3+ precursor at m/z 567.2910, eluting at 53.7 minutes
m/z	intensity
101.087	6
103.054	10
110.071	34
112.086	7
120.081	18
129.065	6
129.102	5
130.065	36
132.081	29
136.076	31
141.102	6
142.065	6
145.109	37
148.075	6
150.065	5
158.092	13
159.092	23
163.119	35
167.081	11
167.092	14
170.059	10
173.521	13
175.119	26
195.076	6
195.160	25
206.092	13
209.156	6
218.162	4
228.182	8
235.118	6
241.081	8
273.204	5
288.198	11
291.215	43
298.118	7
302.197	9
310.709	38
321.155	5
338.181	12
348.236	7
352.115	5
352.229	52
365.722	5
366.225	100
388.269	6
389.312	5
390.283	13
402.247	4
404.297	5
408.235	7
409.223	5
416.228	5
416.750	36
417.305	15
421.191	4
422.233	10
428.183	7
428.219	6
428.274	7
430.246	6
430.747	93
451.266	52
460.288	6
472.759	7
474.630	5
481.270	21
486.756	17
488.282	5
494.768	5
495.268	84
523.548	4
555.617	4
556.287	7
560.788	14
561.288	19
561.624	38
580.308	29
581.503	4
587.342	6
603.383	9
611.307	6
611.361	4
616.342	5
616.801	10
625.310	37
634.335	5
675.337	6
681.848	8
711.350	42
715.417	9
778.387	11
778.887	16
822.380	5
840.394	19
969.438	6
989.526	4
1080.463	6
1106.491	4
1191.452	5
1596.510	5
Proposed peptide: (+144.10)-K(+144.10)WQEEMELYR
Confidence in the match: secure, 99%
PTMs: an iTRAQ 4-plex tag on the N-terminus and an iTRAQ 4-plex tag on K1
Calculated monoisotopic mass: 1698.8643 Da
Mass error: -7.7 ppm
Backbone bonds with an ion: 9 of 9
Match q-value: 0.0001
Organism: Homo sapiens
Peak identities:
| m/z | ion |
|---|---|
| 112.086 | Imm-R-NH3 |
| 136.076 | Imm-Y |
| 145.109 | tag ion |
| 158.092 | y1-NH3 |
| 159.092 | Imm-W |
| 175.119 | y1 |
| 209.156 | b1 2+ |
| 302.197 | b2 2+ |
| 321.155 | y2-NH3 |
| 338.181 | y2 |
| 366.225 | b3 2+ |
| 389.312 | a1 |
| 417.305 | b1 |
| 422.233 | b4-NH3 2+ |
| 430.747 | b4 2+ |
| 451.266 | y3 |
| 486.756 | b5-NH3 2+ |
| 495.268 | b5 2+ |
| 560.788 | b6 2+ |
| 561.288 | p-H2O 3+ |
| 561.624 | p-NH3 3+ |
| 580.308 | y4 |
| 603.383 | b2 |
| 616.801 | b7-NH3 2+ |
| 625.310 | b7 2+ |
| 681.848 | b8 2+ |
| 711.350 | y5 |
| 822.380 | y6-H2O |
| 840.394 | y6 |
| 969.438 | y7 |
| 989.526 | b5 |
| 1080.463 | y8-NH3 |

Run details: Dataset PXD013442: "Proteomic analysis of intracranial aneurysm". The sample originates from Homo sapiens. The sample: material: brain vessel tissue; groups in itraq mix: control and three intracranial aneurysm subgroups (pooled). Digestion was done with trypsin. Fragmentation by HCD; spectra measured on LTQ Orbitrap.